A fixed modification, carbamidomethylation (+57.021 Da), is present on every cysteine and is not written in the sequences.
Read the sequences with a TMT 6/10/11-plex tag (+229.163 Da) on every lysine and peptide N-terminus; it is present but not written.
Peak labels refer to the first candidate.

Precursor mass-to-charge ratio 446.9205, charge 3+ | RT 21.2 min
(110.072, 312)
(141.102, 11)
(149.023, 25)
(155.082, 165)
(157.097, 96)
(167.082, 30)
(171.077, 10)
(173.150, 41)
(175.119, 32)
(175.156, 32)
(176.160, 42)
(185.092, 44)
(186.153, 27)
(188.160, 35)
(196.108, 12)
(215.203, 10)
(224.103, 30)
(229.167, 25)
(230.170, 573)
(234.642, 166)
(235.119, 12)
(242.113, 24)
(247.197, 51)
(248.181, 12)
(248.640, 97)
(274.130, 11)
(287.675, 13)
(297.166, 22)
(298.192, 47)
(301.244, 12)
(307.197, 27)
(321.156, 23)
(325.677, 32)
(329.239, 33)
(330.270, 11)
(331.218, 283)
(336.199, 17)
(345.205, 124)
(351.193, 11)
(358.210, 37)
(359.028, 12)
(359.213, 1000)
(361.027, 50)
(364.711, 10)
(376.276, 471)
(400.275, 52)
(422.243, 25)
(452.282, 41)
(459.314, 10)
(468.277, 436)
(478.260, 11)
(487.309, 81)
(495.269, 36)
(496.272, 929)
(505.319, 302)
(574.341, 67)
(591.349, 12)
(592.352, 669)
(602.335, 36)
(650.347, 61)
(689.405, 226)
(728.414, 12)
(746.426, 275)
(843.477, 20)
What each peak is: 376.276 y1 +K, 505.319 y2 +E, 592.352 y3 +S, 689.405 y4 +P, 345.205 y4^2, 746.426 y5 +G, 843.477 y6 +P, 422.243 y6^2, 359.213 b1 +E, 496.272 b2 +H, 248.640 b2^2, 297.166 b3^2 +P, 650.347 b4 +G, 325.677 b4^2, 487.309 y2-18, 574.341 y3-18, 287.675 y3-18^2, 336.199 y4-18^2, 728.414 y5-18, 364.711 y5-18^2, 478.260 b2-18, 331.218 a1, 468.277 a2, 155.082 PG internal, 157.097 PS-28 internal, 167.082 PS-18 internal, 185.092 PS internal, 224.103 GPS-18 internal, 235.119 HP internal, 242.113 GPS internal, 110.072 imm(H), 230.170 intact tag
ID: EHPGPSEK (0.99)
Intensity explained: 87%
Backbone bonds with an ion: 7 of 7
Protein's organism: Mus musculus
Precursor neutral mass: 1337.740 Da

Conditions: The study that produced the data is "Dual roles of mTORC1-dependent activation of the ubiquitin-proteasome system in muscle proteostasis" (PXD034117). The sample originates from Mus musculus. The proteins had been digested by trypsin. Spectra were acquired on Q Exactive HF.